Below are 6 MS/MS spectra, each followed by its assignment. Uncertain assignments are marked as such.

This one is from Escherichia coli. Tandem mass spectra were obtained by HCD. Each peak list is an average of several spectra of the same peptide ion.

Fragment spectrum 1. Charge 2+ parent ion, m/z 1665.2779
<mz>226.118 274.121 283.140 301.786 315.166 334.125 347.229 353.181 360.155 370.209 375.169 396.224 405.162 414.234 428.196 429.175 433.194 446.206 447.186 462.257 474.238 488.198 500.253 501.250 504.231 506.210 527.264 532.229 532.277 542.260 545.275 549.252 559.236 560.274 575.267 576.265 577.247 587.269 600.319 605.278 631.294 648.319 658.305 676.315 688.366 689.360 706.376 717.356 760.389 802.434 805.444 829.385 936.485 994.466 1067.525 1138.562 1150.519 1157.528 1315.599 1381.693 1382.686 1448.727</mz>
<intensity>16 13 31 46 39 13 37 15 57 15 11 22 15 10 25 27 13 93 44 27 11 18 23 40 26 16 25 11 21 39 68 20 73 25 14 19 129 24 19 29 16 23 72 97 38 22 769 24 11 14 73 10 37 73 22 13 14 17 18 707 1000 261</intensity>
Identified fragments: 347.229 y3+ +SIK, 462.257 y4+ +D, 706.376 y6+ +PF, 805.444 y7+ +V, 936.485 y8+ +M, 1067.525 y9+ +M, 1138.562 y10+ +A, 688.366 y6-H2O+, 274.121 internal-AAM, 334.125 internal-AMM, 360.155 internal-PFD, 405.162 internal-AAMM, 433.194 internal-AMMV, 447.186 internal-PFDS, 560.274 internal-PFDSI, 689.360 y6-H2O+ iso1
Ranking:
1. YT[+79.9663]VTLPDGTKVEELNKAT[+79.9663]AAMMVPFDSIK: very weak
2. YTVT[+79.9663]LPDGTKVEELNKAT[+79.9663]AAMMVPFDSIK: very weak
3. YT[+79.9663]VTLPDGT[+79.9663]KVEELNKATAAMMVPFDSIK: very weak
4. YTVT[+79.9663]LPDGT[+79.9663]KVEELNKATAAMMVPFDSIK: very weak

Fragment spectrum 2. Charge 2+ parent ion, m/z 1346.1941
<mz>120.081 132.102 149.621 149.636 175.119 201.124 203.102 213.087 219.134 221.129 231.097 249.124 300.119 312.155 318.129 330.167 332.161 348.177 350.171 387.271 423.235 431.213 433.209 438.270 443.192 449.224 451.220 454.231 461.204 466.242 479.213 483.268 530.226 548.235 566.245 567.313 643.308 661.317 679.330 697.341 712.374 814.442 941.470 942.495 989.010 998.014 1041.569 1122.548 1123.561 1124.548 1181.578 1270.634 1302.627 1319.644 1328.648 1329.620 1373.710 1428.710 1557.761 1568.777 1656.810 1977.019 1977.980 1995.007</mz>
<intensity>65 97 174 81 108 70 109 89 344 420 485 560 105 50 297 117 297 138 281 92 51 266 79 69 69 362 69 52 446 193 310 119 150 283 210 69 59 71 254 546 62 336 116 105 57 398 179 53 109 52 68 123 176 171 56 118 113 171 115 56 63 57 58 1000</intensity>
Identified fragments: 175.119 y1+ +R, 387.271 y3+ +LV, 814.442 y7+, 942.495 y8+ +Q, 1041.569 y9+ +V, 1270.634 y12+ +GGD, 1428.710 y14+ +GT, 1557.761 y15+ +E, 1656.810 y16+ +V, 941.470 y18++ +PQ, 1995.007 y19+ +L, 998.014 y19++, 1977.019 y19-H2O+, 1977.980 y19-NH3+, 989.010 y19-H2O++, 438.270 internal-LPQV, 454.231 internal-PQVE
Ranking:
1. NQALNRLPQVEGTGGDVQPSQDLVR: strong
PTMs: none
Calculated mass: 2690.3736 Da
Matched intensity: 27%

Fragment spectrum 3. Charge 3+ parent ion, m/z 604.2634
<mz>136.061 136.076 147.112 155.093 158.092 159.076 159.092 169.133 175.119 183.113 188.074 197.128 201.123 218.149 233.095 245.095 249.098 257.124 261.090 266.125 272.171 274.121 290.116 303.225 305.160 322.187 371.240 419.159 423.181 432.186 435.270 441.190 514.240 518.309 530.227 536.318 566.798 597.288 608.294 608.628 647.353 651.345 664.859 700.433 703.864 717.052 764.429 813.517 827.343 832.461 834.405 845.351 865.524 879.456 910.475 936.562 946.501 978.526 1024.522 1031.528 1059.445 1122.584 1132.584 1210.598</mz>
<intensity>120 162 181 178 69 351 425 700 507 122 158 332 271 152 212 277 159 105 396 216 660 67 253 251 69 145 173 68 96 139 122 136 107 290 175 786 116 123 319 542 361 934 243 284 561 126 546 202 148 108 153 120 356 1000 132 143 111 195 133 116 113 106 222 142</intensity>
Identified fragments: 175.119 y1+ +R, 322.187 y2+ +F, 435.270 y3+ +L, 536.318 y4+ +T, 651.345 y5+ +D, 764.429 y6+ +I, 879.456 y7+ +D, 978.526 y8+ +V, 1122.584 y10+ +GS, 158.092 y1-NH3+, 305.160 y2-NH3+, 518.309 y4-H2O+
Ranking:
1. H[+79.9663]QNNDGSVDIDTLFR: very strong
PTMs: phosphorylation on H1
Calculated mass: 1809.7683 Da
Matched intensity: 29%

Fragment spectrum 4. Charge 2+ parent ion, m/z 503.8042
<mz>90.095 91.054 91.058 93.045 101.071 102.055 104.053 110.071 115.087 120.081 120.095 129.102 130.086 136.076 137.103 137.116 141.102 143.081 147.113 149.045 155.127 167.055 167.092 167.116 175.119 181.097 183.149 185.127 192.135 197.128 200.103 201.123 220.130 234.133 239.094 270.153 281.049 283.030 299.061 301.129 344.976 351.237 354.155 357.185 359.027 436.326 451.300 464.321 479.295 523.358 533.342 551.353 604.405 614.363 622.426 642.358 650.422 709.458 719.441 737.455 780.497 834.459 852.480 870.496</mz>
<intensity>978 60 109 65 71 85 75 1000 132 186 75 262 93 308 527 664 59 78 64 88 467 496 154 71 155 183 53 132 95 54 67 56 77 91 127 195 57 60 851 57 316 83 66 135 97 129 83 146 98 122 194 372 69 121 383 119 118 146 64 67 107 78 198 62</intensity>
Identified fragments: 155.127 y1+ +K[+8.0142], 270.153 y2+ +D, 357.185 y3+ +S, 351.237 b3+ +R[+10.0083]AL, 464.321 b4+ +L, 551.353 b5+ +S, 650.422 b6+ +V, 737.455 b7+ +S, 852.480 b8+ +D, 137.116 y1-H2O+, 533.342 b5-H2O+, 719.441 b7-H2O+, 436.326 a4+, 523.358 a5+, 622.426 a6+, 709.458 a7+
Ranking:
1. R[+10.0083]ALLSVSDK[+8.0142]: very strong
PTMs: a heavy SILAC label on R1 and a heavy SILAC label on K9
Calculated mass: 1005.5938 Da
Matched intensity: 29%

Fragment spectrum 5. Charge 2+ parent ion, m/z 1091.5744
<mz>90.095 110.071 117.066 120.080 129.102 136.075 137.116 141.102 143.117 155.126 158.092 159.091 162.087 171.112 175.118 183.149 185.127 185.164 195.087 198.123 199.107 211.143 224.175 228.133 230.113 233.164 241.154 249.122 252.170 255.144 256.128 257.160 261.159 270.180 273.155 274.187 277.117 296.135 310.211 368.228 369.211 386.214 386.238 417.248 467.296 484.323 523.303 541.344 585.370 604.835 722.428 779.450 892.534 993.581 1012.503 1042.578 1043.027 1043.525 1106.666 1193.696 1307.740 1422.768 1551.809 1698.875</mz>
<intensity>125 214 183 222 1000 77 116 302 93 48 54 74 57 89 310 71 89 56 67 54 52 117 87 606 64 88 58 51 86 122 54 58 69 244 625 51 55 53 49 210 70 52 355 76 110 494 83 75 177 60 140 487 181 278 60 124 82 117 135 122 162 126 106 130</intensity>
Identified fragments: 175.118 y1+ +R, 274.187 y2+ +V, 484.323 y4+ +PL, 585.370 y5+ +T, 722.428 y6+ +H, 779.450 y7+ +G, 892.534 y8+ +I, 993.581 y9+ +T, 1106.666 y10+ +L, 1193.696 y11+ +S, 1307.740 y12+ +N, 1422.768 y13+ +D, 1551.809 y14+ +E, 158.092 y1-NH3+, 257.160 y2-NH3+, 467.296 y4-NH3+, 296.135 internal-GHT, 310.211 internal-PLV, 110.071 H immonium, 120.080 F immonium
Ranking:
1. M[+15.9949]SK[+8.0142]IFEDNSLTIGHTPLVR: very strong
PTMs: oxidation on M1 and a heavy SILAC label on K3
Calculated mass: 2181.1343 Da
Matched intensity: 36%

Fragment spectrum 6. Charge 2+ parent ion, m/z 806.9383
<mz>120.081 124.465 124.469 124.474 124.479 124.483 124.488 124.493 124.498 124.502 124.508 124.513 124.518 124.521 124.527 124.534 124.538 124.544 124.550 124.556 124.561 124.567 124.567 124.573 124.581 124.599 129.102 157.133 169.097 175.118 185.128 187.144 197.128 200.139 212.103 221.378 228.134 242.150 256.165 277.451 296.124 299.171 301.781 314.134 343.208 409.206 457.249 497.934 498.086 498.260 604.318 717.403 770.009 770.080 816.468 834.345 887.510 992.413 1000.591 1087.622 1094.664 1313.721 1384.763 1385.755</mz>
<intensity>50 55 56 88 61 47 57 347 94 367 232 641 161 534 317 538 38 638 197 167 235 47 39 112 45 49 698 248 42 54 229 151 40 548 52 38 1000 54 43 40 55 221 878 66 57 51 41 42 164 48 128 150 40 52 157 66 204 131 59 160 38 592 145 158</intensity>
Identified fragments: 175.118 y1+ +R, 343.208 y3+ +PA, 457.249 y4+ +N, 604.318 y5+ +F, 717.403 y6+ +L, 816.468 y7+ +V, 887.510 y8+ +A, 1000.591 y9+ +L, 1087.622 y10+ +S, 1313.721 y12+ +PE, 1384.763 y13+ +A, 120.081 F immonium, 1385.755 y13+ iso1
Ranking:
1. [+58.0055]-VAAPESLAVLFNPAR: strong
PTMs: carboxymethylation on the N-terminus
Calculated mass: 1611.8621 Da
Matched intensity: 16%